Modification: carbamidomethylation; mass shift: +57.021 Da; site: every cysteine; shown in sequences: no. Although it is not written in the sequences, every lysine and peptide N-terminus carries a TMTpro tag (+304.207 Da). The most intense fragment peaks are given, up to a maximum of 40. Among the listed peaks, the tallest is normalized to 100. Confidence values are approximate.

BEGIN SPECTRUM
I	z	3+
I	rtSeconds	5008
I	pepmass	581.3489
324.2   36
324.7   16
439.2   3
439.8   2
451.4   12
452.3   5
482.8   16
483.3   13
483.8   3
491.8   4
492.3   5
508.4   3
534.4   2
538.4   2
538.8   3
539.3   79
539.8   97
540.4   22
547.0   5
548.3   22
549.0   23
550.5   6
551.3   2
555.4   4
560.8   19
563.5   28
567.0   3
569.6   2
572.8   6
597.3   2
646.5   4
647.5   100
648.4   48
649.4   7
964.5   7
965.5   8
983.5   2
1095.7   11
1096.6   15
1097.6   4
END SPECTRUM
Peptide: QDFSISIPVK
Est. probability: 0.90
Not ruled out: none found
Modified residues: only the fixed ones
Chemical formula: C68[13C]14H134N14[15N]4O22
Precursor mass error: -1.3 ppm
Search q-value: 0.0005
Protein's organism: Streptomyces formicae
Annotation: 451.4 y1 | 550.5 y2 | 647.5 y3 | 324.2 y3^2 | 548.3 b2 | 491.8 b6^2 | 1095.7 b7 | 964.5 b6-18 | 965.5 b6-17 | 482.8 b6-18^2 | 539.3 b7-18^2 | 551.3 y2 M+1 | 648.4 y3 M+1

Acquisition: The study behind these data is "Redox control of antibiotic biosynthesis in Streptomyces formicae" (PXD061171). Sample species: Streptomyces formicae. Recorded for this sample: material: whole-cell biomass; medium: SFM agar; time: 5 days growth. For digestion, trypsin was used. Fragmentation by CID; spectra measured on Orbitrap Eclipse. Fragment masses are of low resolution, good to about 0.5 m/z.